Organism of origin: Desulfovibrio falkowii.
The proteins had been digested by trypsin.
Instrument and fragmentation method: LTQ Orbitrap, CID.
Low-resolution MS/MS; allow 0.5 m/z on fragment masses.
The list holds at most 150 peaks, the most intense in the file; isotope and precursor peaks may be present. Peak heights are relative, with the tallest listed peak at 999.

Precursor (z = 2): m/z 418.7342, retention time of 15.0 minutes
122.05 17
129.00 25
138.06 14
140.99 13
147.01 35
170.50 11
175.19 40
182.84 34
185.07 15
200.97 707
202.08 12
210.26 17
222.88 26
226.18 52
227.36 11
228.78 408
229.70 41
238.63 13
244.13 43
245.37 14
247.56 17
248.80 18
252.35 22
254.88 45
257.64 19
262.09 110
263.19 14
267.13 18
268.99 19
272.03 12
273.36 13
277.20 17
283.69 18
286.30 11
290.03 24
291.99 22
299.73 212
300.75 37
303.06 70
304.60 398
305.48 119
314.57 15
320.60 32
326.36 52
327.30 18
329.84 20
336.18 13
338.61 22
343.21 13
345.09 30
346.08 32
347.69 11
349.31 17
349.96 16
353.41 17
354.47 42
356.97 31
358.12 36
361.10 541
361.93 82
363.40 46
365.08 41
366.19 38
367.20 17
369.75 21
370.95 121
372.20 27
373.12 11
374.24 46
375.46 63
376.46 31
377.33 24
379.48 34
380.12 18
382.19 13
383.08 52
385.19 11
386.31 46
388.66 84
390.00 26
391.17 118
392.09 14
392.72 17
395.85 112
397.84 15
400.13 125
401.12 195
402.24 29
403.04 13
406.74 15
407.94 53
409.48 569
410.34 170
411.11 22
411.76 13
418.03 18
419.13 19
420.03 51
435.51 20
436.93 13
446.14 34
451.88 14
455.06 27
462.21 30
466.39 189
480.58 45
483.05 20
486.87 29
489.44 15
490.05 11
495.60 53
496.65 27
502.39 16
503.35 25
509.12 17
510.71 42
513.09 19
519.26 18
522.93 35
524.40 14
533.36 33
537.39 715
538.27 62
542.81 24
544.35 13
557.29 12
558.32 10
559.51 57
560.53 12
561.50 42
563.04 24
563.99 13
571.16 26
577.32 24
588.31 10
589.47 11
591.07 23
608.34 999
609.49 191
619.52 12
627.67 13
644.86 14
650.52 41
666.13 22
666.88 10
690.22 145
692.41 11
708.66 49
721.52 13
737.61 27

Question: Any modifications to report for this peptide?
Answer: None.

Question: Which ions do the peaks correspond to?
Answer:
* 147.01 = y1 +K
* 303.06 = y2 +R
* 466.39 = y3 +Y
* 537.39 = y4 +A
* 608.34 = y5 +A
* 304.60 = y5^2
* 361.10 = y6^2 +L
* 228.78 = b2 +DL
* 299.73 = b3 +A
* 370.95 = b4 +A
* 690.22 = b6 +YR
* 200.97 = a2
* 409.48 = prec-18^2
* 538.27 = y4 isotope
* 609.49 = y5 isotope

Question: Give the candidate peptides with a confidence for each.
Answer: DLAAYRK
Assignment confidence: 99%